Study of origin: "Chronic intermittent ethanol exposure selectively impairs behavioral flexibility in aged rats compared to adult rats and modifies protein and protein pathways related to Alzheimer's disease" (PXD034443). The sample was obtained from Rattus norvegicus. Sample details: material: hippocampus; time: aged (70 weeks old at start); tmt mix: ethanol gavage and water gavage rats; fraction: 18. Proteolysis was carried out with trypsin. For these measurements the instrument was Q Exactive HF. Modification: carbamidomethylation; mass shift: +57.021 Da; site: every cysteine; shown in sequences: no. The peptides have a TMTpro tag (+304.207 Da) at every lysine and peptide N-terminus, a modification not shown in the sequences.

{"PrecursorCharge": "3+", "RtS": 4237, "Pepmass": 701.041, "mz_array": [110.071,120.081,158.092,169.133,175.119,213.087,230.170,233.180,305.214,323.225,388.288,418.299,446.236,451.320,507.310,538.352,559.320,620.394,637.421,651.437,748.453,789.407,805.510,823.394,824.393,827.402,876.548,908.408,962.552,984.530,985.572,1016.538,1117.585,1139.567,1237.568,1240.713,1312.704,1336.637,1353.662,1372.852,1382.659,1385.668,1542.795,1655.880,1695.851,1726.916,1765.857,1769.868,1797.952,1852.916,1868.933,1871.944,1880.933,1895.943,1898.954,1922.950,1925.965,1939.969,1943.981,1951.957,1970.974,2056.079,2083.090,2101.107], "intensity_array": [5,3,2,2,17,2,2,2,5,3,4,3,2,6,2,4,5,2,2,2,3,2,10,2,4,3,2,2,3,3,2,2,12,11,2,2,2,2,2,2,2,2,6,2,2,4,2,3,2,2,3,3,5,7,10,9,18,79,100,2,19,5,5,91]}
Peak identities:
- y1-NH3, 158.092
- y1, 175.119
- cleaved tag, 305.214
- y4, 446.236
- b2, 507.310
- y5, 559.320
- b3, 620.394
- b4, 748.453
- y7, 789.407
- b6, 984.530
- y9, 1016.538
- y10, 1117.585
- y11-NH3, 1237.568
- b9, 1312.704
- y12-NH3, 1336.637
- y12, 1353.662
- b11, 1542.795
- b12, 1655.880
- y15, 1695.851
- b13, 1726.916
- b14, 1797.952
- prec, 2101.107
Putative IDs: {"TTLQVDTLNTELAAER plus a sodium ion in place of a proton (+21.982 Da), site not determined": "40%", "anything else": "60%"}